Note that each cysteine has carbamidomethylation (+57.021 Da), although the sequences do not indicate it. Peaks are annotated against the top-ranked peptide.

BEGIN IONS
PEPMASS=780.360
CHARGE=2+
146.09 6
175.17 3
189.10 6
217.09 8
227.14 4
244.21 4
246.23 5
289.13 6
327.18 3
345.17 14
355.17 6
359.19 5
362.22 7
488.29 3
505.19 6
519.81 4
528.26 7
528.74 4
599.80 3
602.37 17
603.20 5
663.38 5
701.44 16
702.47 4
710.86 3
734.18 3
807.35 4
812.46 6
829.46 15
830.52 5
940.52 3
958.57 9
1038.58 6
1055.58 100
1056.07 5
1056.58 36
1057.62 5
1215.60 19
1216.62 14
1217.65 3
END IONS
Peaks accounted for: 175.17: y1 +R, 246.23: y2 +A, 359.19: y3 +L, 488.29: y4 +E, 602.37: y5 +N, 701.44: y6 +V, 829.46: y7 +Q, 958.57: y8 +E, 1055.58: y9 +P, 528.26: y9^2, 1215.60: y10 +C, 217.09: b2 +SE, 345.17: b3 +Q, 505.19: b4 +C, 812.46: y7-NH3, 1038.58: y9-NH3, 663.38: y11-H2O^2, 327.18: b3-H2O, 189.10: a2, 603.20: y5 isotope, 702.47: y6 isotope, 830.52: y7 isotope, 1216.62: y10 isotope
Proposed peptides:
* SEQCPEQVNELAR (0.99)
Chemical formula: C62H102N20O25S | Calculated mass: 1558.7046 Da | Backbone bonds with an ion: 11 of 12 | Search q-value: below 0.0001 | Protein match: Pentapeptide repeat (Tery_0271, Q119S0) | Position in protein: 492-504 | Observed mass: 1558.705 Da

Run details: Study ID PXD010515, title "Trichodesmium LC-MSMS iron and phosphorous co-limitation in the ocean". The biological material was derived from Trichodesmium erythraeum IMS101. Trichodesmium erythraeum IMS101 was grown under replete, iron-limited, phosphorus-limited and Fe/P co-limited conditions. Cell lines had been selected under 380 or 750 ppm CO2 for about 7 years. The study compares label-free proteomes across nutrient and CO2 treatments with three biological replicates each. Sample details: strain: IMS101. Digestion was done with trypsin. The instrument used was Orbitrap Fusion. MS2 resolution: low (0.5 m/z tolerance).